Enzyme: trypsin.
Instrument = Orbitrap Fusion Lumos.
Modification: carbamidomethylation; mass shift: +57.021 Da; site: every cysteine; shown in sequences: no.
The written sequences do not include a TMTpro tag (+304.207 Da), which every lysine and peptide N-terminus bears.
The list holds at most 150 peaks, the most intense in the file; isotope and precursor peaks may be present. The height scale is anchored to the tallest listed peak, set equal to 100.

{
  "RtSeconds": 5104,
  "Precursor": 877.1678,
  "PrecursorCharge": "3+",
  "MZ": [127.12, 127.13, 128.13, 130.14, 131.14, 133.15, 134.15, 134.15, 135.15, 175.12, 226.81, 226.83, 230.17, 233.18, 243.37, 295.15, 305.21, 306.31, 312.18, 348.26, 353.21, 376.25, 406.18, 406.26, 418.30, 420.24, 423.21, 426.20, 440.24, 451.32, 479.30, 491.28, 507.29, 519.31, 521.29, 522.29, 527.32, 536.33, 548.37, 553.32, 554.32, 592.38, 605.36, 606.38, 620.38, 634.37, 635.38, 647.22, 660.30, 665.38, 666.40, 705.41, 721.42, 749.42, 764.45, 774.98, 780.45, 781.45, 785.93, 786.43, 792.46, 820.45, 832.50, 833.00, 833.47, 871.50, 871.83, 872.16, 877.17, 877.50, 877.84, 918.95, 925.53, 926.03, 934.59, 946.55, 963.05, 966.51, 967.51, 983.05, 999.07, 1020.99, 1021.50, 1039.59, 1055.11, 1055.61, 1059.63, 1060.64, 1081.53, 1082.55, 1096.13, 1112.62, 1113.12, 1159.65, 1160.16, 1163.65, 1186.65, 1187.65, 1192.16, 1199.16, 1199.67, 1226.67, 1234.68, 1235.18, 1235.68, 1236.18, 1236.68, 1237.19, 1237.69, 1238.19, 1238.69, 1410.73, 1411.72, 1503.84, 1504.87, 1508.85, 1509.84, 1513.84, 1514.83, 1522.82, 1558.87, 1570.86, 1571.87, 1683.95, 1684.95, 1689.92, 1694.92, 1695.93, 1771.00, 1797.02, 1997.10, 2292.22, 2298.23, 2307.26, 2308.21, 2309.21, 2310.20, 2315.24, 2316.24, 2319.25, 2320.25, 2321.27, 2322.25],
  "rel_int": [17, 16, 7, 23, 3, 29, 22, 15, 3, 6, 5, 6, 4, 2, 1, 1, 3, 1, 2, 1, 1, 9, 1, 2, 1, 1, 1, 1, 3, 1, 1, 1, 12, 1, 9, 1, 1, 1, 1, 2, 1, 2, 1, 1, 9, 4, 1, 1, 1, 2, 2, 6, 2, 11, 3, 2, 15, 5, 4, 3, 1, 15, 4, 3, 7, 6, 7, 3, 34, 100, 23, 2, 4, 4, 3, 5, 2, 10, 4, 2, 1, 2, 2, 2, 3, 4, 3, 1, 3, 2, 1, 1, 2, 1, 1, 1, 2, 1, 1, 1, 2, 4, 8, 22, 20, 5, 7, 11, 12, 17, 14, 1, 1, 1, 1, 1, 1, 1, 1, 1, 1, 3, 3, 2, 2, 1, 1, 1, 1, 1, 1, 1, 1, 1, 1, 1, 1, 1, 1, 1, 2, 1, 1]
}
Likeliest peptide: TDIAQLLGKDADNLLQHR
Reliability: very strong, 99%
Could also be: nothing close
Chemical formula: C102[13C]14H195N29[15N]4O35; Error: -1.1 ppm; Intensity explained: 63%; Cleavages seen: 16 of 17; Neutral mass: 2628.482 Da; Residues the ladder does not order: A11-D12
Marked peaks: 175.12 [y1 +R] | 312.18 [y2 +H] | 440.24 [y3 +Q] | 553.32 [y4 +L] | 666.40 [y5 +L] | 780.45 [y6 +N] | 966.51 [y8 +AD] | 1081.53 [y9 +D] | 1513.84 [y10 +K] | 1570.86 [y11 +G] | 785.93 [y11²⁺] | 1683.95 [y12 +L] | 1797.02 [y13 +L] | 963.05 [y14²⁺ +Q] | 1055.11 [y16²⁺ +IA] | 1112.62 [y17²⁺ +D] | 406.26 [b1 +T] | 521.29 [b2 +D] | 634.37 [b3 +I] | 705.41 [b4 +A] | 833.47 [b5 +Q] | 946.55 [b6 +L] | 1059.63 [b7 +L] | 774.98 [b9²⁺ +GK] | 832.50 [b10²⁺ +D] | 925.53 [b12²⁺ +AD] | 295.15 [y2-NH3] | 423.21 [y3-NH3] | 606.38 [a3] | 871.50 [parent-NH3³⁺] | 877.17 [parent³⁺] | 305.21 [tag ion] | 127.12 [tag reporter] | 127.13 [tag reporter] | 128.13 [tag reporter] | 130.14 [tag reporter] | 131.14 [tag reporter] | 133.15 [tag reporter] | 134.15 [tag reporter] | 134.15 [tag reporter] | 135.15 [tag reporter] | 522.29 [b2 M+1] | 554.32 [y4 M+1] | 635.38 [b3 M+1] | 781.45 [y6 M+1] | 786.43 [y11²⁺ M+1] | 833.00 [b10²⁺ M+1] | 871.83 [parent-NH3³⁺ M+1] | 872.16 [parent-NH3³⁺ M+2] | 877.50 [parent³⁺ M+1] | 877.84 [parent³⁺ M+2] | 926.03 [b12²⁺ M+1] | 967.51 [y8 M+1] | 1055.61 [y16²⁺ M+1] | 1060.64 [b7 M+1] | 1082.55 [y9 M+1] | 1113.12 [y17²⁺ M+1] | 1514.83 [y10 M+1] | 1571.87 [y11 M+1] | 1684.95 [y12 M+1]